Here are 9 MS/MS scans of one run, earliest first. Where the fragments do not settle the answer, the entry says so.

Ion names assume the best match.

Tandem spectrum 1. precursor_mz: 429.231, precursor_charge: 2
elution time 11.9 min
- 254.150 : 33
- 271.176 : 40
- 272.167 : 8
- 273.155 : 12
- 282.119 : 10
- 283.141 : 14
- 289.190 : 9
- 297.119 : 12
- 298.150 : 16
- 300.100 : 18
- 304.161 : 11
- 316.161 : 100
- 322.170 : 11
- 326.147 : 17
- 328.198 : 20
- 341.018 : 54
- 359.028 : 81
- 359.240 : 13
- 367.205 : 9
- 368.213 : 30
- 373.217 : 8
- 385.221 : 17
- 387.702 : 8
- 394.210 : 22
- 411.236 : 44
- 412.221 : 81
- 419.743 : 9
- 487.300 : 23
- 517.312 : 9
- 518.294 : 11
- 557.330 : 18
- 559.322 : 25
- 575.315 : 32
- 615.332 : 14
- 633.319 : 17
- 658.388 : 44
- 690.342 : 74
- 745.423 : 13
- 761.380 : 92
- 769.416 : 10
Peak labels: y2 +ER at 304.161, y4 +TL at 518.294, y5 +G at 575.315, b3 +PAN at 283.141
Ranking:
* PANGTLER, 30%
* none of these, 70%
Measured neutral mass: 856.447 Da

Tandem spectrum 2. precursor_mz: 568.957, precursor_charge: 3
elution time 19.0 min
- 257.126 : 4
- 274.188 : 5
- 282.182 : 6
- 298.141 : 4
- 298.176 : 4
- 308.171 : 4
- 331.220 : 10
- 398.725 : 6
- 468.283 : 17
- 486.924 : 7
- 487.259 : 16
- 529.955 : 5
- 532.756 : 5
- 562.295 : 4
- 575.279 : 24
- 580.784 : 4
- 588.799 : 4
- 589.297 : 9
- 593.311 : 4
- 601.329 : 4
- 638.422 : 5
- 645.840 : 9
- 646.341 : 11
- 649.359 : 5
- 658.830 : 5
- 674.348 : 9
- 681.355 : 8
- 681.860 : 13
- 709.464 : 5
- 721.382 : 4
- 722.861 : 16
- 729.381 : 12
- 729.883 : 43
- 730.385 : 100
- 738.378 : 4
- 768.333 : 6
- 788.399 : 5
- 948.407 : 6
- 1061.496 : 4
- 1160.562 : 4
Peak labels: y2 +TH at 257.126, y8 at 948.407, y9 +L at 1061.496, y10 +V at 1160.562, y10^2 at 580.784, y13^2 +TTI at 738.378, y13-18^2 at 729.381
Ranking:
* TQTTIVLTSMKEDTH, 65%
* none of these, 35%
Measured neutral mass: 1703.849 Da

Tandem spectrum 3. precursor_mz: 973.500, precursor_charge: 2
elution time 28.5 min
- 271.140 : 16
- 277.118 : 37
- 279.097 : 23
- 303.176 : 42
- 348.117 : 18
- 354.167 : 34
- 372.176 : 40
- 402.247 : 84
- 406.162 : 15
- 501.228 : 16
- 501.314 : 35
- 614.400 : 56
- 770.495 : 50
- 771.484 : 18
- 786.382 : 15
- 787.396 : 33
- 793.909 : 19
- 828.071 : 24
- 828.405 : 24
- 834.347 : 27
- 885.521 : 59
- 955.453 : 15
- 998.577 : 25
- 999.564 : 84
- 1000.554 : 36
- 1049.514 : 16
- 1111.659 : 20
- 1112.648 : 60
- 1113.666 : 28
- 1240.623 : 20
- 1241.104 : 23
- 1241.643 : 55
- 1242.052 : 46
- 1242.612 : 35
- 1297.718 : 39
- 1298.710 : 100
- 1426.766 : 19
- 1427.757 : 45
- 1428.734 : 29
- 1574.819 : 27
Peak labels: y2 +QR at 303.176, y3 +V at 402.247, y4 +V at 501.314, y5 +L at 614.400, y7 +GV at 770.495, y8 +N[+0.9840] at 885.521, y9 +N at 999.564, y10 +L at 1112.648, y12 +GE at 1298.710, y13 +E at 1427.757, y14 +F at 1574.819, b3 +EIE at 372.176, b7 at 834.347, b3-18 at 354.167, b4-18 at 501.228, int. EF at 277.118, int. EFE at 406.162
Ranking:
* EIEFEGELNN[+0.9840]GVLVVQR, 98%
Backbone bonds with an ion: 11 of 16
Measured neutral mass: 1944.985 Da

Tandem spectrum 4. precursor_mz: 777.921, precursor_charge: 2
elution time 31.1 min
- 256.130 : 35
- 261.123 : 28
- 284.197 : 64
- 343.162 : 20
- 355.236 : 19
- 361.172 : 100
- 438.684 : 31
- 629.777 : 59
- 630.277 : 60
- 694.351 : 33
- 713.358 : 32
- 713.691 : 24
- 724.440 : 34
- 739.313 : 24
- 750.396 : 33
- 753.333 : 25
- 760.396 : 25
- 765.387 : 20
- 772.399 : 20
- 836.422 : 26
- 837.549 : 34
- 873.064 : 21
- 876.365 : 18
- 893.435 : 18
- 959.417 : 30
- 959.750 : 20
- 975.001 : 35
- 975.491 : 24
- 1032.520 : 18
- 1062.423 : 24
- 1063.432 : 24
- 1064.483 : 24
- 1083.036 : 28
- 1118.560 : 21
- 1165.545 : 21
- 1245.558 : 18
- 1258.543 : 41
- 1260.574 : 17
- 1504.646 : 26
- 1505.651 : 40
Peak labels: y4 at 361.172, b3 +ALV at 284.197, b7 at 724.440, y4-18 at 343.162
Ranking:
* ALVIAQQLLDEPASS, 60%
* none of these, 40%
Measured neutral mass: 1553.827 Da

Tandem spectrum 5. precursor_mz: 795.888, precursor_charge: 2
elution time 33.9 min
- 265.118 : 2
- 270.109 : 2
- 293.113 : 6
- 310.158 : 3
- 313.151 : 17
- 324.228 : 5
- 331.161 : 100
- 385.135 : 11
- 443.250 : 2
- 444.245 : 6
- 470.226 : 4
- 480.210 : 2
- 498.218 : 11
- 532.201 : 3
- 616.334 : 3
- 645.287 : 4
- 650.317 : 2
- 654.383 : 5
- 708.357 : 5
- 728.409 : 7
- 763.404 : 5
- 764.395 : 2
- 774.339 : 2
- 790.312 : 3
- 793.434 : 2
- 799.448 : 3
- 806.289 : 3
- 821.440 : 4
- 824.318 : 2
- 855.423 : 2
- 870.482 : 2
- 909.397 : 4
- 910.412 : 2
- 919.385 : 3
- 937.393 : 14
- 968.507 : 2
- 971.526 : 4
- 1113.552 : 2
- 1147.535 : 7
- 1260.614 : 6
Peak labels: y4 at 331.161, y5 +I at 444.245, y7 +PI at 654.383, b2 +YE at 293.113, b8 at 937.393, b10 +PI at 1147.535, b11 +I at 1260.614, y4-18 at 313.151, b8-18 at 919.385, a2 at 265.118, a8 at 909.397, int. PGD at 270.109, int. IPI at 324.228, int. PGDD at 385.135, int. PGDDI at 498.218
Ranking:
* YEFPGDDIPIIPGSA, 90%
Backbone bonds with an ion: 4 of 14
Measured neutral mass: 1589.761 Da
Termini: one end was not made by the enzyme

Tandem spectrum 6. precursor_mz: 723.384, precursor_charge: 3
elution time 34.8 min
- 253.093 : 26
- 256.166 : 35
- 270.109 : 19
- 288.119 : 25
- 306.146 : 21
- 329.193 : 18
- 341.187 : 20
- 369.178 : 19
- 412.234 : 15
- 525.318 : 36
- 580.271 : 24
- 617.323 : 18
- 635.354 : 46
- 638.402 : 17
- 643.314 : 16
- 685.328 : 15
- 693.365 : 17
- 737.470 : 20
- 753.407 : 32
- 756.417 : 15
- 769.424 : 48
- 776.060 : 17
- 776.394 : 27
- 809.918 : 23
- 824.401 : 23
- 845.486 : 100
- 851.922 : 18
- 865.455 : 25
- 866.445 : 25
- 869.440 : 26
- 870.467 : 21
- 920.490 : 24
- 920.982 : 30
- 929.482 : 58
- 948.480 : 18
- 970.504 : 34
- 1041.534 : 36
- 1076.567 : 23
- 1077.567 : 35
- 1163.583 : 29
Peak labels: y5 at 635.354, y7 +PI at 845.486, y15^2 at 769.424, b3 +GET at 288.119, b3-18 at 270.109, b4-18 at 369.178
Ranking:
* GETVPFPGPGGVDIPITVYPR, 60%
* none of these, 40%
Measured neutral mass: 2167.130 Da

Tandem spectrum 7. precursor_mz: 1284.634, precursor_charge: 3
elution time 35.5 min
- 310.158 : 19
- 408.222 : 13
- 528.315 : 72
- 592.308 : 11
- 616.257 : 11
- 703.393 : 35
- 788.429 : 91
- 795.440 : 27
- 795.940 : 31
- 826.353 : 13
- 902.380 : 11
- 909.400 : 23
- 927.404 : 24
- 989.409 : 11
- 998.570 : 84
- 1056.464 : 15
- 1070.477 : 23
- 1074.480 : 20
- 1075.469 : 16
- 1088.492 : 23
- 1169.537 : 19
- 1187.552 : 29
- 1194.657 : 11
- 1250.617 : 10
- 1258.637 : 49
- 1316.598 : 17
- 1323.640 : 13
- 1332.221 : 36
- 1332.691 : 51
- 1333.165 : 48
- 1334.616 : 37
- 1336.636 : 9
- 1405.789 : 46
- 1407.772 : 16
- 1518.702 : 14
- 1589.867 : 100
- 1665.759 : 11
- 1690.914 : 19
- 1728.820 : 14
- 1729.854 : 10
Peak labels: y5 at 528.315, y7 +PY at 788.429, y9 +PL at 998.570, y14 at 1405.789, y14^2 at 703.393, y16 +PS at 1589.867, y16^2 at 795.440, y17 +T at 1690.914, y22^2 at 1258.637, b10 at 902.380, b11 +S at 989.409, b12 +V at 1088.492, b13 +V at 1187.552, b14 +F at 1334.616, y23-17^2 at 1323.640, b12-18 at 1070.477, b13-18 at 1169.537, b14-18 at 1316.598, int. PGGPV at 408.222, int. C[+57.0215]K[+226.0776]T at 616.257, int. PDVC[+57.0215]K[+226.0776] at 826.353, int. PDVC[+57.0215]K[+226.0776]T at 927.404, y16^2 iso1 at 795.940
Ranking:
* GISAEDSGGQSVVFPDVC[+57.0215]K[+226.0776]TPSPGGPVPLPYPNLGK with an M+2 precursor, 40%
* none of these, 60%
Measured neutral mass: 3850.880 Da (M+2 peak)

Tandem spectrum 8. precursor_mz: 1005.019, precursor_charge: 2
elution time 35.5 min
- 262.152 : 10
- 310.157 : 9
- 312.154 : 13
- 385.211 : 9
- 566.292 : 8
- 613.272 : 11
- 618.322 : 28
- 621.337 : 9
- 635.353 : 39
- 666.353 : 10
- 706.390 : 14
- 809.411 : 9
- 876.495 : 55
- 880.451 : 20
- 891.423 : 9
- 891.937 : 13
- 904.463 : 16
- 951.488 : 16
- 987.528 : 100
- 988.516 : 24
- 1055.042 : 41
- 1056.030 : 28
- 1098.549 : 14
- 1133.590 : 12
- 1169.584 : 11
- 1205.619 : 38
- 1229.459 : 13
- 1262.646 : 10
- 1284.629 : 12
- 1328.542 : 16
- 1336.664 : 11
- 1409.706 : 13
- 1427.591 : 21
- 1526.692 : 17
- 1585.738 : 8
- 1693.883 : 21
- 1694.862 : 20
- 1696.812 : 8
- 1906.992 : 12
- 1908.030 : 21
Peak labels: y5 at 621.337, y7 +ST at 809.411, y8 +A at 880.451, y9 +A at 951.488, y10 +F at 1098.549, y11 +A at 1169.584, y12 +D at 1284.629, y14 +DW at 1585.738, y16^2 +PV at 891.423, b6-18 at 706.390
Ranking:
* LLPVDWDAFAASTPSVYR with an M+1 precursor, 99%
Backbone bonds with an ion: 9 of 17
Measured neutral mass: 2008.023 Da (M+1 peak)

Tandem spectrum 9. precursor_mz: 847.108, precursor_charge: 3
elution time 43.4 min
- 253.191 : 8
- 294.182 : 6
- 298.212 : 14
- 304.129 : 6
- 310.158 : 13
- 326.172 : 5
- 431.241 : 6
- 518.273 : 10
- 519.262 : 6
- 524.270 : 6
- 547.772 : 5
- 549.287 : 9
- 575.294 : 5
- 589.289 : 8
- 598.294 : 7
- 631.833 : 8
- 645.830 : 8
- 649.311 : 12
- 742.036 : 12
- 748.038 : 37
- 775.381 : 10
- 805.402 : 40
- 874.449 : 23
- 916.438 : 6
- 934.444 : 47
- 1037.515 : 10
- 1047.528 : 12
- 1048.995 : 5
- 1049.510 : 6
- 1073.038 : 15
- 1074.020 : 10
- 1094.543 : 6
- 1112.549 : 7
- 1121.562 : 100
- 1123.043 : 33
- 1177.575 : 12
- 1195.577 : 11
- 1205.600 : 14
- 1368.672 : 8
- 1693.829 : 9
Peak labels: y2 +FK at 294.182, y3 +H at 431.241, y4 +S at 518.273, y5 +M at 649.311, y7 +GV at 805.402, y8 +E at 934.444, y9 +I at 1047.528, y9^2 at 524.270, y11 +GT at 1205.600, y12 +Y at 1368.672, y15 +PEV at 1693.829, y17^2 +PK[+226.0776] at 1073.038, y18^2 +P at 1121.562, y18^3 at 748.038, b3 +IAL at 298.212, y8-18 at 916.438, y18-18^2 at 1112.549, int. PEV at 326.172, int. PPK[+226.0776] at 549.287, int. PPK[+226.0776]PE at 775.381, int. PPK[+226.0776]PEV at 874.449
Ranking:
* IALPPK[+226.0776]PEVYGTIEGVMSHFK, 90%
Backbone bonds with an ion: 12 of 20
Measured neutral mass: 2538.302 Da

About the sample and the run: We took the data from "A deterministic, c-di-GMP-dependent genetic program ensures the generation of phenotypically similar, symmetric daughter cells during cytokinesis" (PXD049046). Taxonomy: Myxococcus xanthus. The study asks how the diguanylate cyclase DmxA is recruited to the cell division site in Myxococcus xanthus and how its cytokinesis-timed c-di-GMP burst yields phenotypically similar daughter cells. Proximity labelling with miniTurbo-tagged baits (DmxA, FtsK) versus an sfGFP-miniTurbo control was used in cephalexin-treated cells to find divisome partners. Conditions of this sample: material: cells; treatment: biotin 100 µM and cephalexin 35 µg/ml; time: 4 h; medium: 1% CTT liquid medium; extract: streptavidin enrichment of biotinylated proteins, on-bead tryptic digest. Protease for the digest: trypsin. Recorded with HCD fragmentation (instrument: Orbitrap Exploris 480).